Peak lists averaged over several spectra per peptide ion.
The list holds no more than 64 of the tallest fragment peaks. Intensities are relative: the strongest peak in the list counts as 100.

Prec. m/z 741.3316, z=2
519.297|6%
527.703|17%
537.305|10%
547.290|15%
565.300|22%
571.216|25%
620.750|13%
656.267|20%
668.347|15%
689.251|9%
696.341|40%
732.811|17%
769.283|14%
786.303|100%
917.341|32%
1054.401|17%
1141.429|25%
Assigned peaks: 689.251 is y5, 786.303 is y6 +P, 917.341 is y7 +M, 1054.401 is y8 +H, 527.703 is y8^2, 1141.429 is y9 +S, 571.216 is y9^2, 620.750 is y10^2 +V, 656.267 is y11^2 +A, 565.300 is b6, 696.341 is b7 +M, 769.283 is y6-NH3, 547.290 is b6-H2O, 537.305 is a6, 668.347 is a7, 732.811 is precursor-NH3^2
Rank 1: AVAVSHMPC[Carbamidomethyl]GHC[Carbamidomethyl]R
Conf.: firm
PTMs: carbamidomethylation on C9 and carbamidomethylation on C12; Monoisotopic mass: 1480.6486 Da; Matched intensity: 98%; Backbone bonds with an ion: 7 of 12; Stretches of unproven order: A1-V2, C9-R13

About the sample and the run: The sample comes from Zea mays. The data were collected using CID fragmentation.